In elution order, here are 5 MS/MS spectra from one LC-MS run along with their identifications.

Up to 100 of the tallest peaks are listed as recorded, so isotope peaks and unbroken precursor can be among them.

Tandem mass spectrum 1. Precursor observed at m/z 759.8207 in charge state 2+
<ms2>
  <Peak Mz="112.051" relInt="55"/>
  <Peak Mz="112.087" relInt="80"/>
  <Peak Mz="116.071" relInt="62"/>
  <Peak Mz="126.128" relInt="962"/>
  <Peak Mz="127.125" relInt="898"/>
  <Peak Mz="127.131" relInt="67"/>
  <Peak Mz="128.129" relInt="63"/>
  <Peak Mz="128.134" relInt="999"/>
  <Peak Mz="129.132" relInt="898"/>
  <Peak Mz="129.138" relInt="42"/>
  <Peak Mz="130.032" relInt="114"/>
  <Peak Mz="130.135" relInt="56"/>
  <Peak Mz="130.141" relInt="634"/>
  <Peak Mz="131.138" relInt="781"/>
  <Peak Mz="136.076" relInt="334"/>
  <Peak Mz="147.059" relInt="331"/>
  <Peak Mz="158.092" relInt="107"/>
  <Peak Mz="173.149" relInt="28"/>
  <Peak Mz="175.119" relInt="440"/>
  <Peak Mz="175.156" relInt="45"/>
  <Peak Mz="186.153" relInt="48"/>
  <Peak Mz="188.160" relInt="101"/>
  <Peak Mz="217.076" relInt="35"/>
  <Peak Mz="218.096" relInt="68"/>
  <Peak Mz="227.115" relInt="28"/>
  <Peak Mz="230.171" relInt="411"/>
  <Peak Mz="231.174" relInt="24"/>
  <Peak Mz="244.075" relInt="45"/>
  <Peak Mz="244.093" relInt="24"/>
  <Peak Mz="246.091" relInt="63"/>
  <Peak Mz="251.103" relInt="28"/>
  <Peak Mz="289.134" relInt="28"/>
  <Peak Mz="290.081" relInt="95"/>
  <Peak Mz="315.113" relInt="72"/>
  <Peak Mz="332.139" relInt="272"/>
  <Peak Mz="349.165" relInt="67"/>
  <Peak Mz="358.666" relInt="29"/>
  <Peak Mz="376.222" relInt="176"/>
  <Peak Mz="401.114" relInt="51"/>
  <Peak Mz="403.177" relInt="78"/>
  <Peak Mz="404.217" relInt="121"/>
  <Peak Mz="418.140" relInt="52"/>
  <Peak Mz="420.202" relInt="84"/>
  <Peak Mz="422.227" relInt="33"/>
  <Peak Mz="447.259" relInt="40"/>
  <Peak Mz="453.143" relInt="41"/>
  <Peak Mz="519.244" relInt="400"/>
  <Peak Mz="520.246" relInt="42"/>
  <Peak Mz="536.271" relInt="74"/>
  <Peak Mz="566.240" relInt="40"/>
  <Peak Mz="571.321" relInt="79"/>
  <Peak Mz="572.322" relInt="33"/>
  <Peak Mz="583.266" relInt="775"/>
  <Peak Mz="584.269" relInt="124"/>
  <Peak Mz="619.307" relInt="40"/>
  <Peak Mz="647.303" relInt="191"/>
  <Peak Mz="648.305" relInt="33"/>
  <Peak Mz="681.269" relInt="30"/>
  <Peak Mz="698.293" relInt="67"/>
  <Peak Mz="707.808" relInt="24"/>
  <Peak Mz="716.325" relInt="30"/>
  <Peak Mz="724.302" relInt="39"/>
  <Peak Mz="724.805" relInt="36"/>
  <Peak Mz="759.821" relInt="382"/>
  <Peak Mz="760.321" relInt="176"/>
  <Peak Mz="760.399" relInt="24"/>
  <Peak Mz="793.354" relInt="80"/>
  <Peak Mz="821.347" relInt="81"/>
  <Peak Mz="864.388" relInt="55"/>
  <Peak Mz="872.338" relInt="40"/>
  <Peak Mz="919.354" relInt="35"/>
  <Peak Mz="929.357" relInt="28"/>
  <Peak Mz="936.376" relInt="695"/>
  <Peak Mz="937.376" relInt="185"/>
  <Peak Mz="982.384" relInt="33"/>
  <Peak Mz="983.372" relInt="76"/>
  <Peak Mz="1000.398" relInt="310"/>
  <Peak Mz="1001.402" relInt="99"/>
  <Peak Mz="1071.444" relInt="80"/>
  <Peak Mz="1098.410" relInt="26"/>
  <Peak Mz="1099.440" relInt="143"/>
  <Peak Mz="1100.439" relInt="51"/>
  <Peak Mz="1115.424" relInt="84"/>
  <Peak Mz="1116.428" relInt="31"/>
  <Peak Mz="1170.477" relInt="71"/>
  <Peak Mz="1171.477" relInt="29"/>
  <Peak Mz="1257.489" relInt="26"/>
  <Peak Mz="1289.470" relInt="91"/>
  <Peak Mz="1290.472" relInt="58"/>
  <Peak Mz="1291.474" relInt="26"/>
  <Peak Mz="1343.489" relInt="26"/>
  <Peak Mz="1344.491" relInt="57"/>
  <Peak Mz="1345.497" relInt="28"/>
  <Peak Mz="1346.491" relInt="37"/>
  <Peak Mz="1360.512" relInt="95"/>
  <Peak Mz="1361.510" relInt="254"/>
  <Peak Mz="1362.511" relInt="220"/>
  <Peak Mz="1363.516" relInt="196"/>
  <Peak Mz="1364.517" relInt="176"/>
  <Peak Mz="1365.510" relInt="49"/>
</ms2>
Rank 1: [+229.1629]-C[+71.0371]DQC[+71.0371]DYAC[+71.0371]R
Assignment confidence: 90%
Annotation:
112.087 R-NH3 immonium
126.128 tag reporter
127.125 tag reporter
127.131 tag reporter
128.129 tag reporter
128.134 tag reporter
129.132 tag reporter
129.138 tag reporter
130.135 tag reporter
130.141 tag reporter
131.138 tag reporter
136.076 Y immonium
158.092 y1-NH3
175.119 y1
218.096 AC[+71.0371]-CO internal
230.171 tag ion
231.174 tag ion 13C
244.093 DQ internal
246.091 AC[+71.0371] internal
290.081 C[+71.0371]D internal
332.139 y2-NH3
349.165 y2
376.222 a1
403.177 y3-NH3
404.217 b1
418.140 DQC[+71.0371] internal
420.202 y3
453.143 C[+71.0371]DY internal
519.244 b2
520.246 b2 13C
566.240 y4-NH3
583.266 y4
584.269 y4 13C
619.307 a3
647.303 b3
648.305 b3 13C
681.269 y5-NH3
698.293 y5
759.821 p 2+
760.321 p 2+ 13C
793.354 a4
821.347 b4
872.338 y6
919.354 b5-NH3
936.376 b5
937.376 b5 13C
982.384 y7-H2O
983.372 y7-NH3
1000.398 y7
1001.402 y7 13C
1071.444 a6
1099.440 b6
1100.439 b6 13C
1115.424 y8
1116.428 y8 13C
1170.477 b7
1171.477 b7 13C

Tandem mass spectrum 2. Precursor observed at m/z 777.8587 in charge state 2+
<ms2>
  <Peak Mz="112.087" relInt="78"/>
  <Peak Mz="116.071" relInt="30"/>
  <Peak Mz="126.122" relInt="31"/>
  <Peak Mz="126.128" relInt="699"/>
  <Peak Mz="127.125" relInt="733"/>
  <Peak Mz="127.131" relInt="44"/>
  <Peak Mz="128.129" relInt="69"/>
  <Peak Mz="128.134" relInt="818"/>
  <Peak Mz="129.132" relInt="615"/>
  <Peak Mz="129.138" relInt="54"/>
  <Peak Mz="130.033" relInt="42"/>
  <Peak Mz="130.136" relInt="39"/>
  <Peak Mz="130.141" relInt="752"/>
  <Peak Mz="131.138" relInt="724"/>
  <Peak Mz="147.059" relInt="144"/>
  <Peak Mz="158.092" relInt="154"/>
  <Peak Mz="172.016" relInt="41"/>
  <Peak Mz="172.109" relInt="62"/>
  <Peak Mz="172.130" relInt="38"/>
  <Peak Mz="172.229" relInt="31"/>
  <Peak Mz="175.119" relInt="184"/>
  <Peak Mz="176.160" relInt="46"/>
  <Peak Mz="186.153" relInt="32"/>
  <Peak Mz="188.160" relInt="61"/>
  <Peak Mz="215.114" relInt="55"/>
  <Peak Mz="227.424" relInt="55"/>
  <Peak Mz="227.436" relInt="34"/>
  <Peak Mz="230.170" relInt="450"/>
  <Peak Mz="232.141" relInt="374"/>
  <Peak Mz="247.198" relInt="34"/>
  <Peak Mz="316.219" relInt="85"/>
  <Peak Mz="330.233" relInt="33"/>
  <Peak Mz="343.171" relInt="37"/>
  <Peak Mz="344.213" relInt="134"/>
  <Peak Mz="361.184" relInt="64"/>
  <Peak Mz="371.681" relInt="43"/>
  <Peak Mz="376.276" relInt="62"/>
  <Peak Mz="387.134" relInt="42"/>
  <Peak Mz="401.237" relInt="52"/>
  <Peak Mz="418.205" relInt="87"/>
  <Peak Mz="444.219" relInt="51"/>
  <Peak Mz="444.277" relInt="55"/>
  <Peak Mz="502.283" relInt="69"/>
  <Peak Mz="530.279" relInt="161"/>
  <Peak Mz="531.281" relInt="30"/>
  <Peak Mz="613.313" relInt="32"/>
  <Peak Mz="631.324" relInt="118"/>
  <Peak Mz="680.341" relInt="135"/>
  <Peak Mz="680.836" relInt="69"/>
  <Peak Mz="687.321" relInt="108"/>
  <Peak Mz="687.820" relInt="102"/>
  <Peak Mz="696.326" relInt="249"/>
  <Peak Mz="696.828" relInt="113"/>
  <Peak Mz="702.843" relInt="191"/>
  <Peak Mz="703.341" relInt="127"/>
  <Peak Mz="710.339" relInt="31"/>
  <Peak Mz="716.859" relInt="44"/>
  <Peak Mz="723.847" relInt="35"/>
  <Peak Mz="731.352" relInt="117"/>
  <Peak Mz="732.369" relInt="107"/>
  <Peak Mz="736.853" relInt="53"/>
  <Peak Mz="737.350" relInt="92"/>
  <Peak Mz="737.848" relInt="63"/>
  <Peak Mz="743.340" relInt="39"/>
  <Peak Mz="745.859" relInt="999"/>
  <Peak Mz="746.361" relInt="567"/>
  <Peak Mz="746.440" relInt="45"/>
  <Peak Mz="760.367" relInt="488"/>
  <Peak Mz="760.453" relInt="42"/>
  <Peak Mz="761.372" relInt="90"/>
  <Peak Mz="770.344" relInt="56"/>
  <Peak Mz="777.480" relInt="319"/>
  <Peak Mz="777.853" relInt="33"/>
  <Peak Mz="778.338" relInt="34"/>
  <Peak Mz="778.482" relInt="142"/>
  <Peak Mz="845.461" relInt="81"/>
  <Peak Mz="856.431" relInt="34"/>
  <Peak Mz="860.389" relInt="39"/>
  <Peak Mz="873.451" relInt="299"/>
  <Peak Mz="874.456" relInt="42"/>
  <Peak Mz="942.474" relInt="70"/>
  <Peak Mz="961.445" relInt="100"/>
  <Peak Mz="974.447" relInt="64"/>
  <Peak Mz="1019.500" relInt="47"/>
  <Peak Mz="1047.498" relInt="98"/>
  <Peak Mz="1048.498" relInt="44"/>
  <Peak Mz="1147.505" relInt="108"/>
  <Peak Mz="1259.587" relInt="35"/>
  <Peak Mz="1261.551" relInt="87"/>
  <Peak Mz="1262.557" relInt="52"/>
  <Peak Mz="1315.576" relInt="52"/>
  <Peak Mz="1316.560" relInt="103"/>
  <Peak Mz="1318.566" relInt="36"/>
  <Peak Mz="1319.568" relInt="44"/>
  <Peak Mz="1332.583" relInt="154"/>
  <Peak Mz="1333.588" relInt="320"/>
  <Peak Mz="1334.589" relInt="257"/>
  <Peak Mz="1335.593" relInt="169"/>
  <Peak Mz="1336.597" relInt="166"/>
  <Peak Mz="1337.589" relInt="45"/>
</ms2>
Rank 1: [+229.1629]-NGETELC[+71.0371]M[+15.9949]EGR
Assignment confidence: 90%
Annotation:
112.087 R-NH3 immonium
126.122 tag reporter
126.128 tag reporter
127.125 tag reporter
127.131 tag reporter
128.129 tag reporter
128.134 tag reporter
129.132 tag reporter
129.138 tag reporter
130.136 tag reporter
130.141 tag reporter
131.138 tag reporter
158.092 y1-NH3
175.119 y1
215.114 y2-NH3
230.170 tag ion
232.141 y2
316.219 a1
343.171 y3-H2O
344.213 b1
361.184 y3
401.237 b2
444.219 y4-CH4SO
502.283 a3
530.279 b3
531.281 b3 13C
613.313 b4-H2O
631.324 b4
731.352 y6-CH4SO
732.369 a5
743.340 b5-NH3
745.859 p-CH4SO 2+
746.361 p-CH4SO 2+ 13C
760.367 b5
761.372 b5 13C
777.853 p 2+
845.461 a6
856.431 b6-NH3
860.389 y7-CH4SO
873.451 b6
874.456 b6 13C
961.445 y8-CH4SO
1019.500 a7
1047.498 b7
1048.498 b7 13C
1147.505 y10-CH4SO

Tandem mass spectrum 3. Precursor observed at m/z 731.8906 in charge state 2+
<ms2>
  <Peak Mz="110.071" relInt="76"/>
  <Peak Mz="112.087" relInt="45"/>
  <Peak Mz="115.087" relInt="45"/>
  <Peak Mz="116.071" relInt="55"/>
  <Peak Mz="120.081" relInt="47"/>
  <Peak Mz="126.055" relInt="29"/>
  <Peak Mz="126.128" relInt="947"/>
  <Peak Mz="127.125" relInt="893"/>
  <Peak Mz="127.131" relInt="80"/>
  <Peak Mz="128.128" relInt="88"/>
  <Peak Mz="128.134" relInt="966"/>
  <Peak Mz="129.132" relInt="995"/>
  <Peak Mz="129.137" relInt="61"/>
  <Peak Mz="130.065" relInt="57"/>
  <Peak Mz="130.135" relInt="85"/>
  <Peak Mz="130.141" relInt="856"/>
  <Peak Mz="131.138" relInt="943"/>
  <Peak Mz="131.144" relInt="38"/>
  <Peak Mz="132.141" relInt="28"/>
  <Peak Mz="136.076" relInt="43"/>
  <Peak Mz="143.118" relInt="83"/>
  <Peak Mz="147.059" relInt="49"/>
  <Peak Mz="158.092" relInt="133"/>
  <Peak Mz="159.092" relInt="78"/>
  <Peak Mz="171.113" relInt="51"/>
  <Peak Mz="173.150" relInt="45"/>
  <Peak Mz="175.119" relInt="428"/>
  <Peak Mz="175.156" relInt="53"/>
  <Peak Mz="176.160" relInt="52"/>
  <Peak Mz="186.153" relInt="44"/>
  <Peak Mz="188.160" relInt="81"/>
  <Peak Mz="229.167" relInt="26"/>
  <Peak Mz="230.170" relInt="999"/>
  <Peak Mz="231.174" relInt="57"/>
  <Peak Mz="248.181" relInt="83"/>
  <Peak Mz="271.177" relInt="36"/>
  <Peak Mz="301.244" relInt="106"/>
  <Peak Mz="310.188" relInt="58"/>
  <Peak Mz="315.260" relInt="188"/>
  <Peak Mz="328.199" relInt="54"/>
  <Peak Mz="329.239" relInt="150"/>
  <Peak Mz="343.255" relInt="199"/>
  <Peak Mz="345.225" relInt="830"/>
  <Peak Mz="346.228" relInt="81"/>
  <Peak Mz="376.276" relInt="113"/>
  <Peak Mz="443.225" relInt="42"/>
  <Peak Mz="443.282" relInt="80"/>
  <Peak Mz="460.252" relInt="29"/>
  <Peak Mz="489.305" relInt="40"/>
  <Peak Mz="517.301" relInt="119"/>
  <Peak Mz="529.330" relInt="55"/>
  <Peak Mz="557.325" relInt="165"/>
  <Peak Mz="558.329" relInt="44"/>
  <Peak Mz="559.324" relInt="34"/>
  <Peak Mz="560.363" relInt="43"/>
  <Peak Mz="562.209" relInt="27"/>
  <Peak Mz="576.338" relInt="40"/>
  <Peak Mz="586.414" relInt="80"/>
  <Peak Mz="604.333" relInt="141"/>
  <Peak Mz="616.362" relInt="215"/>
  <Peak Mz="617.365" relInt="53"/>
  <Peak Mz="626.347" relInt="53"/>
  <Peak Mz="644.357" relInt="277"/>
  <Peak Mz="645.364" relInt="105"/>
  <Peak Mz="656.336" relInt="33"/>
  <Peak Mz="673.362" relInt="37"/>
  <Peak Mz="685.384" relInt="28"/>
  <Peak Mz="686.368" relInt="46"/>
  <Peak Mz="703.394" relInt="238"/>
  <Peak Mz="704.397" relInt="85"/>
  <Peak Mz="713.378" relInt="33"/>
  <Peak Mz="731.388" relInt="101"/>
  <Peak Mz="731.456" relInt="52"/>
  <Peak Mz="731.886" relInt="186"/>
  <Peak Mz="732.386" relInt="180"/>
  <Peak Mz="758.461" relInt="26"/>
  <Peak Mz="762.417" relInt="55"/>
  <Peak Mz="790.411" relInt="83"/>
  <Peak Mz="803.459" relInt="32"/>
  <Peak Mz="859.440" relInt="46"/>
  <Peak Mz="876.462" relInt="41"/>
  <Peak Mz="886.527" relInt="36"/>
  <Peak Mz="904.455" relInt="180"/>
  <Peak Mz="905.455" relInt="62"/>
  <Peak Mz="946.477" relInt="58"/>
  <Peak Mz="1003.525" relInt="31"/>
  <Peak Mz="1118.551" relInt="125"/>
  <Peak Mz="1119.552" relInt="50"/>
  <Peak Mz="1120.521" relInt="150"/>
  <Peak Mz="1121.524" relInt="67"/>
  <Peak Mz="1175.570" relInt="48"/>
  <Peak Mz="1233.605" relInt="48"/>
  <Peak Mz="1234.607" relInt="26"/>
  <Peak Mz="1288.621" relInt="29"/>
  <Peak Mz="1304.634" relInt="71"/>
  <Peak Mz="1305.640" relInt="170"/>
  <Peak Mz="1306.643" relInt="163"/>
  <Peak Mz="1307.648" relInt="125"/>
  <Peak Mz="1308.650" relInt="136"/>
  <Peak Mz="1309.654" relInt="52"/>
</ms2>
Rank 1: [+229.1629]-IC[+71.0371]SWNVDGLR
Assignment confidence: 90%
Annotation:
112.087 R-NH3 immonium
126.128 tag reporter
127.125 tag reporter
127.131 tag reporter
128.128 tag reporter
128.134 tag reporter
129.132 tag reporter
129.137 tag reporter
130.135 tag reporter
130.141 tag reporter
131.138 tag reporter
131.144 tag reporter
132.141 tag reporter 13C
158.092 y1-NH3
159.092 W immonium
175.119 y1
230.170 tag ion
231.174 tag ion 13C
271.177 y2-NH3
315.260 a1
328.199 y3-NH3
343.255 b1
345.225 y3
346.228 y3 13C
443.225 y4-NH3
460.252 y4
489.305 a2
517.301 b2
559.324 y5
562.209 C[+71.0371]SWN internal
576.338 a3
604.333 b3
656.336 y6-NH3
673.362 y6
731.886 p 2+
732.386 p 2+ 13C
762.417 a4
790.411 b4
859.440 y7
876.462 a5
904.455 b5
905.455 b5 13C
946.477 y8
1003.525 b6
1118.551 b7
1119.552 b7 13C
1120.521 y9
1121.524 y9 13C
1175.570 b8

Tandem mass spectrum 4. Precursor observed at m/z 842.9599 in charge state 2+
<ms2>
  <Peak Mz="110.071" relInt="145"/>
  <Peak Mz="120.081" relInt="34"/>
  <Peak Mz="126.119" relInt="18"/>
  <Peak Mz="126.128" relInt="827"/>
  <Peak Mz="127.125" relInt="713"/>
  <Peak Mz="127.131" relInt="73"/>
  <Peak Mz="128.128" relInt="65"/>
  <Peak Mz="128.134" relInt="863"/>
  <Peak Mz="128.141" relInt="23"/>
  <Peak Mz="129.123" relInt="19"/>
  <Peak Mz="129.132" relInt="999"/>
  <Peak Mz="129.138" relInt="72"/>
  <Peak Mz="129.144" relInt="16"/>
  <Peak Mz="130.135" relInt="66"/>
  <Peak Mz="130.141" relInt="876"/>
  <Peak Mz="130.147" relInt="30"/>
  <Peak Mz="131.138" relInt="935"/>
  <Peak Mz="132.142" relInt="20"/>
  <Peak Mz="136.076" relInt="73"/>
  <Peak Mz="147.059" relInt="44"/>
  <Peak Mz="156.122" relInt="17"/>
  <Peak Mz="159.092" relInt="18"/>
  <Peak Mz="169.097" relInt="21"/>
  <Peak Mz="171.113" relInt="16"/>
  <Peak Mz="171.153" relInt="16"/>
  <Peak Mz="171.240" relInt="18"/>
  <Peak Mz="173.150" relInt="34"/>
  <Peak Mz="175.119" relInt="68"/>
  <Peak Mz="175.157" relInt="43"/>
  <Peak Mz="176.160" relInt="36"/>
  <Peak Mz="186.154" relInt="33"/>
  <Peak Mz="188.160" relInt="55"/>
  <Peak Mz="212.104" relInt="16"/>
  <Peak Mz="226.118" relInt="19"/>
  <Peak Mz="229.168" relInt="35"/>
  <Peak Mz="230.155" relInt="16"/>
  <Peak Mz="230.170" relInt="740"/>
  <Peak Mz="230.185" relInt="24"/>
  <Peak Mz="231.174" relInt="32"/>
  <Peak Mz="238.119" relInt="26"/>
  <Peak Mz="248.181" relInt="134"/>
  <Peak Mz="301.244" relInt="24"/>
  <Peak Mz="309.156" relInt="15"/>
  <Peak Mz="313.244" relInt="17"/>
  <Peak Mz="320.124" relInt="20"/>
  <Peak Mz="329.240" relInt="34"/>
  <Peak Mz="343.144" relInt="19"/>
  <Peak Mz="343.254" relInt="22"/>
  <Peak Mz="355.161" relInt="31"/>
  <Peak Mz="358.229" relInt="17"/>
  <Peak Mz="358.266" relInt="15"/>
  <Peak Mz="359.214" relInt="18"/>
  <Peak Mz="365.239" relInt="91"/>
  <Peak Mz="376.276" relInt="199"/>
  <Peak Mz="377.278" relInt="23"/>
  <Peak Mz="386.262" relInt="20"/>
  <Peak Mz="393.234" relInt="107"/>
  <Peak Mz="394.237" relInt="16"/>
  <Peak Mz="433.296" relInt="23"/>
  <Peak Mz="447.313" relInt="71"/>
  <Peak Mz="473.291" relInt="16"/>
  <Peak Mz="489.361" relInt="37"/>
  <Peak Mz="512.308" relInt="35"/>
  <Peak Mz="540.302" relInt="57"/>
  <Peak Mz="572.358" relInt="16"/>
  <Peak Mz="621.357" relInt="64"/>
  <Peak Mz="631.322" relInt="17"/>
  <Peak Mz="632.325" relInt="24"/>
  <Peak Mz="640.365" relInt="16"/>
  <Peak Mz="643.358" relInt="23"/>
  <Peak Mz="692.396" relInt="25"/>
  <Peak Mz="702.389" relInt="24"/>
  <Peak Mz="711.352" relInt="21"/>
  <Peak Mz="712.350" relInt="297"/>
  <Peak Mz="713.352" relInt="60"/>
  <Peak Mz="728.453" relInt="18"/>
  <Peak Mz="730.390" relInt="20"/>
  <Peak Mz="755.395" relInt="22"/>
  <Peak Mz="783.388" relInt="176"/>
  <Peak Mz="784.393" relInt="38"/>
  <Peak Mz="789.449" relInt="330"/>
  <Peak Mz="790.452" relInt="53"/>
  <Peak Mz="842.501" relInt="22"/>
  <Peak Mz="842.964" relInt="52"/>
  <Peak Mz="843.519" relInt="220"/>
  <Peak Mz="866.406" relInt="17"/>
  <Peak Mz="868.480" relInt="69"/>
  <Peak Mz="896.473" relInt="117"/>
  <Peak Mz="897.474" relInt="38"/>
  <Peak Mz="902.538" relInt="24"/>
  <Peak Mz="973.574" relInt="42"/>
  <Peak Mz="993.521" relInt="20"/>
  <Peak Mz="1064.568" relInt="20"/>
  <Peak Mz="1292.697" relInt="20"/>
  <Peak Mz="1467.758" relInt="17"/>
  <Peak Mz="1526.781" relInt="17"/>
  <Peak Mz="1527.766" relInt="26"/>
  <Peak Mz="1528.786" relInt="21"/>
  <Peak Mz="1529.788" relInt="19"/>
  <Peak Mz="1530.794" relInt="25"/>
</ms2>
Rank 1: [+229.1629]-YFGDALPAC[+71.0371]AK[+229.1629]
Assignment confidence: 90%
Annotation:
120.081 F immonium
126.119 tag reporter
126.128 tag reporter
127.125 tag reporter
127.131 tag reporter
128.128 tag reporter
128.134 tag reporter
128.141 tag reporter
129.132 tag reporter
129.138 tag reporter
129.144 tag reporter
130.135 tag reporter
130.141 tag reporter
130.147 tag reporter
131.138 tag reporter
132.142 tag reporter 13C
136.076 Y immonium
169.097 PA internal
230.170 tag ion
231.174 tag ion 13C
320.124 FGD internal
343.144 PAC[+71.0371] internal
358.266 y1-H2O
365.239 a1
376.276 y1
377.278 y1 13C
393.234 b1
394.237 b1 13C
447.313 y2
512.308 a2
540.302 b2
621.357 y3
692.396 y4
712.350 b4
713.352 b4 13C
755.395 a5
783.388 b5
784.393 b5 13C
789.449 y5
790.452 y5 13C
842.964 p 2+
868.480 a6
896.473 b6
897.474 b6 13C
902.538 y6
973.574 y7
993.521 b7
1064.568 b8
1292.697 y10

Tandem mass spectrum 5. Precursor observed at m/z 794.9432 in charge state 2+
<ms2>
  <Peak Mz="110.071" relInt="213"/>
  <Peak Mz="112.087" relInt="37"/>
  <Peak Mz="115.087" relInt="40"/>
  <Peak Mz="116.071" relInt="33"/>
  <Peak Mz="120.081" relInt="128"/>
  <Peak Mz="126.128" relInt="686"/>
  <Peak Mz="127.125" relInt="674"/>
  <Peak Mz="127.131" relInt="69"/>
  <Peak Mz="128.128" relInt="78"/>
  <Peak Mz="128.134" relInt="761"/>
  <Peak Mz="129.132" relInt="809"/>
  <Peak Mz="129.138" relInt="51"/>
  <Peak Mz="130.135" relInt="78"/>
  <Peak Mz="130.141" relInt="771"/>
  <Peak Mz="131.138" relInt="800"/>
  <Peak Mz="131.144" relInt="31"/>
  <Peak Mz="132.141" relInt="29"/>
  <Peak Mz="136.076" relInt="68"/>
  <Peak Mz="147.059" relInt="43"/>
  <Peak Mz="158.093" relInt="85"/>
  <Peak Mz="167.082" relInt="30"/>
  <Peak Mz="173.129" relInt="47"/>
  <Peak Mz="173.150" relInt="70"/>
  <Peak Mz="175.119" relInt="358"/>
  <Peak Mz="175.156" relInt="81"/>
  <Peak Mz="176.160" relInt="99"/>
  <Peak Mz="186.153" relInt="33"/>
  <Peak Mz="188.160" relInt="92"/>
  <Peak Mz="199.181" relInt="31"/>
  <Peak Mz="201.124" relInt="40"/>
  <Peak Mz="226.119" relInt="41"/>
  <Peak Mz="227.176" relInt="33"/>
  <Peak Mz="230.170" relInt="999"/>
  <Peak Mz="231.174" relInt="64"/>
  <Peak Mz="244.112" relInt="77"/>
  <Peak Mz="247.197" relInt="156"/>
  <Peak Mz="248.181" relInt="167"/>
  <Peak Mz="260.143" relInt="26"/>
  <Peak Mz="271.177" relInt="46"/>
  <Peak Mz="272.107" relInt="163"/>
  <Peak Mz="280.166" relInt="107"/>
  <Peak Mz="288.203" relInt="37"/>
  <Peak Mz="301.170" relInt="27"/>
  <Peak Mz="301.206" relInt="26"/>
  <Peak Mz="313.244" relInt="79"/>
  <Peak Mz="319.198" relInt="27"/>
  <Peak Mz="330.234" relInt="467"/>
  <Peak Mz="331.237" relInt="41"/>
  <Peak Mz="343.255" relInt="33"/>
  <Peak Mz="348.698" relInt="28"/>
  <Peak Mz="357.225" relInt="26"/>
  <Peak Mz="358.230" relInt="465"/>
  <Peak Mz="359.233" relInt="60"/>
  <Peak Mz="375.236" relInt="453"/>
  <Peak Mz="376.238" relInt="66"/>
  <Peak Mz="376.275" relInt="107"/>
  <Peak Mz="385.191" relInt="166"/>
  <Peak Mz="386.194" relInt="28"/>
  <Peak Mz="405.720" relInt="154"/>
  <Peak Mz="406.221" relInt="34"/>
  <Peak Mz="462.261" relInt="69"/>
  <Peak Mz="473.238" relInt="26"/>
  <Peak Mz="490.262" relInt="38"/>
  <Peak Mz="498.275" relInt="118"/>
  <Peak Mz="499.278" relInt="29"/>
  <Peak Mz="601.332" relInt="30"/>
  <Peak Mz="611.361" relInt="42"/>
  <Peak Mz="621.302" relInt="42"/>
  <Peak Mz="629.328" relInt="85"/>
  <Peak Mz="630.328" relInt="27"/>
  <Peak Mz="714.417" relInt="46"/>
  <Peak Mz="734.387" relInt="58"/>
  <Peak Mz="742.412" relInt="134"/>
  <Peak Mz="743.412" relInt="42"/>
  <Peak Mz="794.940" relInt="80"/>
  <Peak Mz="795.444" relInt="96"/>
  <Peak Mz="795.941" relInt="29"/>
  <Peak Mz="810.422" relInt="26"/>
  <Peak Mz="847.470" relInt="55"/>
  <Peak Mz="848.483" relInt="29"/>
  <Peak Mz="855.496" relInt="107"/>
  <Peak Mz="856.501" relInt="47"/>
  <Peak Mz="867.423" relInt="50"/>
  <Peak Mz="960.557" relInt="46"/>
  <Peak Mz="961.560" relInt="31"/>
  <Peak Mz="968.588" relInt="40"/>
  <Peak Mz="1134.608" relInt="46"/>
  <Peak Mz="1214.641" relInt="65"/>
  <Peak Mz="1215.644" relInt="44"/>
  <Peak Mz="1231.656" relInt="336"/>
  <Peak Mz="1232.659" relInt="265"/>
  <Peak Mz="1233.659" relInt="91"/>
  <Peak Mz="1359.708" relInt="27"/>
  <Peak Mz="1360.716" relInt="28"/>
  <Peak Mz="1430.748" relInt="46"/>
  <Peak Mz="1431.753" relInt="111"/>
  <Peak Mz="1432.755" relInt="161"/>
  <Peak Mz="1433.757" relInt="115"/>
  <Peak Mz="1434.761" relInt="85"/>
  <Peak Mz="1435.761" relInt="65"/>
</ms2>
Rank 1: [+229.1629]-QPC[+71.0371]ILLMDSLR
Assignment confidence: 90%
Annotation:
112.087 R-NH3 immonium
126.128 tag reporter
127.125 tag reporter
127.131 tag reporter
128.128 tag reporter
128.134 tag reporter
129.132 tag reporter
129.138 tag reporter
130.135 tag reporter
130.141 tag reporter
131.138 tag reporter
131.144 tag reporter
132.141 tag reporter 13C
158.093 y1-NH3
175.119 y1
230.170 tag ion
231.174 tag ion 13C
271.177 y2-NH3
288.203 y2
330.234 a1
331.237 a1 13C
357.225 y3-H2O
358.230 b1
359.233 b1 13C
375.236 y3
376.238 y3 13C
385.191 PC[+71.0371]I internal
386.194 PC[+71.0371]I internal 13C
473.238 y4-NH3
490.262 y4
498.275 PC[+71.0371]IL internal
499.278 PC[+71.0371]IL internal 13C
601.332 a3
611.361 PC[+71.0371]ILL internal
621.302 y5
629.328 b3
630.328 b3 13C
714.417 a4
734.387 y6
742.412 b4
743.412 b4 13C
794.940 p 2+
795.444 p 2+ 13C
795.941 p 2+ 13C2
847.470 y7
855.496 b5
856.501 b5 13C
960.557 y8
961.560 y8 13C
968.588 b6
1134.608 y9
1214.641 b8
1215.644 b8 13C
1231.656 y10
1232.659 y10 13C
1233.659 y10 13C2

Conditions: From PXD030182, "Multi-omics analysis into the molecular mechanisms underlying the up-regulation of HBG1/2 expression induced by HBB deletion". The sample comes from Homo sapiens. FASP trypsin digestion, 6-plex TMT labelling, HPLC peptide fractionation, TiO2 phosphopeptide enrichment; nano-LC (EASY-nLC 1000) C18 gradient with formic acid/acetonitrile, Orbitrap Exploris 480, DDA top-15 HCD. Sample details: strain: HUDEP2; material: cells; mixed conditions: wild type and HBB knockout. The proteins had been digested by trypsin. The fragmentation method was HCD.